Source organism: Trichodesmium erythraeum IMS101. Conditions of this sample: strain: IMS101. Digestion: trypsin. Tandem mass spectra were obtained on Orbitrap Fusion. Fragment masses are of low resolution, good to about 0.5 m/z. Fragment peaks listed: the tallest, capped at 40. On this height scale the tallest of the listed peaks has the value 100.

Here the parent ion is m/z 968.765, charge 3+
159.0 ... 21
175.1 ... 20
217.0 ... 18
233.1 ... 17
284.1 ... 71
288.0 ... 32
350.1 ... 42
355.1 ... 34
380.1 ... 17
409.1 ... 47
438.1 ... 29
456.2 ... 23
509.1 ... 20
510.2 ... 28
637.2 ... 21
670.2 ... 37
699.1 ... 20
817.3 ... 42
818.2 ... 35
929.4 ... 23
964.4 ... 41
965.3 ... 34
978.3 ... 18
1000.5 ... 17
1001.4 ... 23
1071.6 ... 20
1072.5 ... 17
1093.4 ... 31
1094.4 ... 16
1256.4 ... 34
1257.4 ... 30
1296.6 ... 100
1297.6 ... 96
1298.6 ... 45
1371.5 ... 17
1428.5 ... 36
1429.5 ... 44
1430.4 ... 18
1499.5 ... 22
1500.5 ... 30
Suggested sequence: TGESFDISIPADATAGDYEFFC[Carbamidomethyl]TPHR
Assignment confidence: very strong, 99%
Elemental formula: C128H182N32O44S
Share of listed intensity explained: 40%
Organism: Trichodesmium erythraeum
Precursor neutral mass: 2903.273 Da
Labelled peaks: 159.0 (b2) | 175.1 (y1) | 288.0 (b3) | 409.1 (y3) | 510.2 (y4) | 637.2 (b6) | 670.2 (y5) | 817.3 (y6) | 929.4 (y16^2) | 964.4 (y7) | 978.3 (y17^2) | 1093.4 (y8) | 1094.4 (y8+i) | 1256.4 (y9) | 1257.4 (y9+i) | 1371.5 (y10) | 1428.5 (y11) | 1499.5 (y12)